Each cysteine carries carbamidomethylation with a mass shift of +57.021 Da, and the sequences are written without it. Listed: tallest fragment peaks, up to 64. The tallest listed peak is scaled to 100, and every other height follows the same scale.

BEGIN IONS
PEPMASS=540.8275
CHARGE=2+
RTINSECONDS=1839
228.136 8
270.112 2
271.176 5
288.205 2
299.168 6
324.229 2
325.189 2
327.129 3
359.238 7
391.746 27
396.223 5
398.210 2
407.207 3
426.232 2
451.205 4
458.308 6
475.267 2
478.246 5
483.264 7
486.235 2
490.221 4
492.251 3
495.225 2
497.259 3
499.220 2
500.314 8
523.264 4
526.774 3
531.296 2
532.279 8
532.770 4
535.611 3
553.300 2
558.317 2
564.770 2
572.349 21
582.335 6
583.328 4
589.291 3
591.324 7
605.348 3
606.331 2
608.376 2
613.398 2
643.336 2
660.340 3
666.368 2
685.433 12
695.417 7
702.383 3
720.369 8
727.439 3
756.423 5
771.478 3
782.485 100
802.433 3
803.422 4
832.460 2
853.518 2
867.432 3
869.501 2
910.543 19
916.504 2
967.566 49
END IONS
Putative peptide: IGGAPLNVALR
Posterior probability: 0.99
PTMs: none
Mass error: -4.3 ppm
Bond coverage: 9 of 10
Order not fixed by the main ion series: L10-R11
Labelled peaks:
228.136  b3
271.176  y2-NH3
288.205  y2
299.168  b4
359.238  y3
391.746  y7 2+
396.223  b5
458.308  y4
572.349  y5
606.331  b7-NH3
608.376  int PLNVAL
685.433  y6
782.485  y7
853.518  y8
910.543  y9
967.566  y10

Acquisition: The sample was obtained from Flavobacterium sp. F52. Conditions of this sample: material: whole cells; medium: minimal A medium with glucose. The protein sample was treated with trypsin for digestion. The data come from Orbitrap Fusion.